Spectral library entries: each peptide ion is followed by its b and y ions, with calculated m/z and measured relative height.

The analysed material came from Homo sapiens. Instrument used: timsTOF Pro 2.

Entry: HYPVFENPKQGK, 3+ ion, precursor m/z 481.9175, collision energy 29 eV
249.129[550] [b4++]
301.130[480] [b2]
332.193[410] [y3]
398.182[410] [b3]
460.288[290] [y4]
497.251[1000] [b4]
556.780[210] [b9++]
557.341[400] [y5]
572.311[480] [y10++]
644.319[530] [b5]
671.383[270] [y6]
773.362[120] [b6]
800.426[210] [y7]
947.495[150] [y8]
1143.616[230] [y10]

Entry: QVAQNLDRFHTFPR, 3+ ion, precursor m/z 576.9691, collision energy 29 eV
520.288[421] [y4]
538.275[947] [y8++]
594.817[790] [y9++]
651.839[1000] [y10++]
657.347[684] [y5]
751.387[438] [y12++]

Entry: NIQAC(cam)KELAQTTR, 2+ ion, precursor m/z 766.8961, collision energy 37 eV
228.134[458] [b2]
356.193[155] [b3]
377.214[394] [y3]
427.230[148] [b4]
505.273[70] [y4]
576.310[141] [y5]
689.394[1000] [y6]
715.356[197] [b6]
818.437[239] [y7]
844.398[77] [b7]
946.532[380] [y8]
1106.562[169] [y9]
1177.599[359] [y10]
1305.658[204] [y11]

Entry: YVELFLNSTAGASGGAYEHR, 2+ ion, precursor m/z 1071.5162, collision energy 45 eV
312.178[809] [y2]
505.266[147] [b4]
604.284[162] [y4]
789.364[177] [y7]
876.396[1000] [y8]
879.461[309] [b7]
947.433[382] [y9]
966.493[147] [b8]
1004.454[721] [y10]
1075.492[147] [y11]
1138.578[471] [b10]
1176.539[529] [y12]
1195.599[147] [b11]
1263.571[162] [y13]
1266.636[529] [b12]
1377.614[412] [y14]
1490.698[162] [y15]

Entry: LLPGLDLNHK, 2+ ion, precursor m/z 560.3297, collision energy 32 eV
398.215[250] [y3]
511.299[318] [y4]
626.326[489] [y5]
739.410[261] [y6]
796.431[1000] [y7]
893.484[716] [y8]

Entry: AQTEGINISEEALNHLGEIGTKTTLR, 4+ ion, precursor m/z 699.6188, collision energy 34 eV
200.103[806] [b2]
301.151[486] [b3]
360.224[722] [y6++]
490.298[417] [y4]
594.851[847] [y11++]
663.380[361] [y12++]
719.441[306] [y6]
720.402[736] [y13++]
776.462[486] [y7]
812.462[139] [y15++]
876.984[764] [y16++]
941.505[917] [y17++]
985.021[1000] [y18++]
1018.589[167] [y9]
1041.563[792] [y19++]
1043.500[694] [b10]
1075.611[472] [y10]
1098.585[653] [y20++]
1183.637[1000] [y22++]
1325.754[472] [y12]

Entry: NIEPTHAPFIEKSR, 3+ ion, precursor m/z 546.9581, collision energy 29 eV
228.134[586] [b2]
316.690[373] [y5++]
357.177[533] [b3]
390.246[733] [y3]
474.269[413] [y8++]
519.289[1000] [y4]
542.799[613] [y9++]
555.277[307] [b5]
593.322[147] [y10++]
632.373[626] [y5]
641.849[267] [y11++]
706.370[373] [y12++]
762.912[573] [y13++]
779.441[520] [y6]
860.426[267] [b8]
876.494[920] [y7]
947.531[427] [y8]
1007.495[200] [b9]

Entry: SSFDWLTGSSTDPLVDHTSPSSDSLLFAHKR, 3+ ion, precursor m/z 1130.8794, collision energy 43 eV
437.167[369] [b4]
623.246[1000] [b5]
722.881[923] [y13++]
736.330[308] [b6]
771.462[800] [y6]
1054.050[600] [y19++]
1205.604[800] [y22++]
1277.630[892] [y24++]
1284.538[677] [b12]
1328.154[539] [y25++]

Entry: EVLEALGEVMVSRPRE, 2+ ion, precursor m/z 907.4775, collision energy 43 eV
229.118[982] [b2]
342.202[911] [b3]
401.214[518] [y3]
471.245[1000] [b4]
542.282[500] [b5]
712.388[179] [b7]
743.416[214] [y6]
940.499[393] [b9]
973.525[179] [y8]
1159.589[214] [y10]

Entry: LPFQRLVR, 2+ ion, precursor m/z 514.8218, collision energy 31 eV
175.119[596] [y1]
274.187[652] [y2]
358.213[124] [b3]
387.271[933] [y3]
486.271[472] [b4]
543.373[112] [y4]
642.372[753] [b5]
671.431[1000] [y5]
755.456[596] [b6]
818.500[719] [y6]
854.525[449] [b7]
915.552[652] [y7]

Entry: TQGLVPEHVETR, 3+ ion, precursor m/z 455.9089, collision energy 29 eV
175.119[589] [y1]
230.114[71] [b2]
276.167[305] [y2]
287.135[78] [b3]
321.172[801] [y5++]
385.693[298] [y6++]
405.209[525] [y3]
434.220[702] [y7++]
483.754[646] [y8++]
504.278[1000] [y4]
568.807[71] [y10++]
641.337[482] [y5]
770.379[575] [y6]
867.432[780] [y7]
966.500[284] [y8]

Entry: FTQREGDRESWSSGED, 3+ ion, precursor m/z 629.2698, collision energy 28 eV
263.087[521] [y2]
320.109[177] [y3]
331.666[92] [b5++]
407.141[210] [y4]
560.263[311] [b9++]
603.779[613] [b10++]
662.326[277] [b5]
696.818[706] [b11++]
740.334[202] [b12++]
783.850[202] [b13++]
812.361[1000] [b14++]
834.374[185] [b7]
869.867[219] [y15++]
876.882[647] [b15++]

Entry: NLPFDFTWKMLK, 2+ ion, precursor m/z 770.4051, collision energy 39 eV
260.197[839] [y2]
325.187[1000] [b3]
391.237[264] [y3]
519.332[621] [y4]
705.412[667] [y5]
734.351[448] [b6]
806.459[529] [y6]
835.398[230] [b7]
953.528[276] [y7]
1021.478[172] [b8]
1068.555[483] [y8]
1215.623[379] [y9]
1280.613[506] [b10]
1312.676[276] [y10]

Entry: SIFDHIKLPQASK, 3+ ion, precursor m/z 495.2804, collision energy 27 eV
234.145[673] [y2]
305.182[602] [y3]
477.774[929] [b8++]
511.311[694] [y9++]
526.300[347] [b9++]
530.293[602] [y5]
568.825[224] [y10++]
642.359[1000] [y11++]
643.377[428] [y6]
698.901[531] [y12++]
771.472[561] [y7]
884.556[214] [y8]
954.541[582] [b8]
1021.615[102] [y9]